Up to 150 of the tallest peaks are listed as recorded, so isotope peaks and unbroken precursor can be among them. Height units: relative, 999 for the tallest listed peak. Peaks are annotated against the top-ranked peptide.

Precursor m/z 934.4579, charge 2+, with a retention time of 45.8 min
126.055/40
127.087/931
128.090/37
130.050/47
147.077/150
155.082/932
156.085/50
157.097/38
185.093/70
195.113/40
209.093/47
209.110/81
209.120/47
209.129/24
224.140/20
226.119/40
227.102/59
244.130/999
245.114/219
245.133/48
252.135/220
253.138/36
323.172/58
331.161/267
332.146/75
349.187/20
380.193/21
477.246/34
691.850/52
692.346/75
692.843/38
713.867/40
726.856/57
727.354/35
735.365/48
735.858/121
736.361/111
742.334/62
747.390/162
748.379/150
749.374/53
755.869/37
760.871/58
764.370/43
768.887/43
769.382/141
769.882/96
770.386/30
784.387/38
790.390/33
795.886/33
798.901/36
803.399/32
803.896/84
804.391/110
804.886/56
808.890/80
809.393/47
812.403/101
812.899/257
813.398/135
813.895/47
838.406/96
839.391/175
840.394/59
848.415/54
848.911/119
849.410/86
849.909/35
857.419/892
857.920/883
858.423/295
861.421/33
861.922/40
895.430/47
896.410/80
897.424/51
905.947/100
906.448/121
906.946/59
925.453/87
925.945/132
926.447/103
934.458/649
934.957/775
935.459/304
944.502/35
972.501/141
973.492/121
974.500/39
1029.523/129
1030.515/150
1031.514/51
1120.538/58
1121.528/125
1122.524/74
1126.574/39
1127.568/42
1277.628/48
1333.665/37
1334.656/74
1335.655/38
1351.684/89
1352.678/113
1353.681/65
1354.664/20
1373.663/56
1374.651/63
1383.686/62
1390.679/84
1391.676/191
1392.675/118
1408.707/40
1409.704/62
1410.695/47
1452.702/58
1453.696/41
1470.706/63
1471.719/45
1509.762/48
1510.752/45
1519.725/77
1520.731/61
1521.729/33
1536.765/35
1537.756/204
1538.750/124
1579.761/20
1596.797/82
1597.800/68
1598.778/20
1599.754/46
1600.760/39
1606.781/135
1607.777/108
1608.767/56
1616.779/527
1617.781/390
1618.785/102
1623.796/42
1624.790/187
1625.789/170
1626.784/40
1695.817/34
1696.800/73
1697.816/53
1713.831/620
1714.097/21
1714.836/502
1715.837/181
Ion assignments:
mz,ion
127.087,a2+
128.090,a2+ isotope
130.050,y1-NH3+
147.077,y1+
155.082,b2+
156.085,b2+ isotope
157.097,internal SP-CO
185.093,internal SP
195.113,internal PP
224.140,a3+
226.119,y2-H2O+
227.102,y2-NH3+
244.130,y2+
245.133,y2+ isotope
252.135,b3+
253.138,b3+ isotope
323.172,internal PPQ
331.161,y3+
349.187,b4+
380.193,internal PPQG
477.246,b5+
742.334,y7+
747.390,b8+
760.871,b16-NH3++
769.382,b16++
769.882,b16++ isotope
770.386,b16++ 2nd isotope
803.896,b17-H2O++
804.391,b17-H2O++ isotope
804.886,b17-H2O++ 2nd isotope
808.890,y16++
809.393,y16++ isotope
812.899,b17++
813.398,b17++ isotope
813.895,b17++ 2nd isotope
839.391,y8+
840.394,y8+ isotope
848.415,y17-H2O++
848.911,y17-NH3++
849.410,y17-NH3++ isotope
849.909,y17-NH3++ 2nd isotope
857.419,y17++
857.920,y17++ isotope
858.423,y17++ 2nd isotope
861.421,b18++
861.922,b18++ isotope
896.410,y9+
905.947,y18++
906.448,y18++ isotope
906.946,y18++ 2nd isotope
925.453,prec-H2O++
925.945,prec-NH3++
926.447,prec-NH3++ isotope
934.458,prec++
934.957,prec++ isotope
935.459,prec++ 2nd isotope
944.502,a10+
972.501,b10+
1029.523,b11+
1121.528,y11+
1122.524,y11+ isotope
1126.574,b12+
1277.628,y12+
1333.665,b14-H2O+
1334.656,y13+
1335.655,y13+ isotope
1351.684,b14+
1352.678,b14+ isotope
1353.681,b14+ 2nd isotope
1373.663,y14-H2O+
1374.651,y14-NH3+
1391.676,y14+
1392.675,y14+ isotope
1408.707,b15+
1409.704,b15+ isotope
1509.762,a16+
1510.752,a16+ isotope
1519.725,y15+
1520.731,y15+ isotope
1521.729,y15+ 2nd isotope
1537.756,b16+
1538.750,b16+ isotope
1596.797,a17+
1597.800,a17+ isotope
1598.778,y16-H2O+
1599.754,y16-NH3+
1600.760,y16-NH3+ isotope
1606.781,b17-H2O+
1607.777,b17-H2O+ isotope
1616.779,y16+
1617.781,y16+ isotope
1618.785,y16+ 2nd isotope
1624.790,b17+
1625.789,b17+ isotope
1626.784,b17+ 2nd isotope
1695.817,y17-H2O+
1696.800,y17-NH3+
1697.816,y17-NH3+ isotope
1713.831,y17+
1714.836,y17+ isotope
1715.837,y17+ 2nd isotope
Match: GPPPQGGRPQGPPQGQ[Deamidated]SPQ 75% or GPPPQGGRPQGPPQ[Deamidated]GQSPQ 20%
The peaks do not settle the modification site.
Neutral mass: 1866.901 Da

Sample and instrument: The sample under study is from Homo sapiens. Sample details: material: stimulated saliva; extract: LysC and trypsin digest; method: nano-LC C18 reversed phase, Q Exactive HF, top12 DDA HCD. Method used for fragmentation: HCD.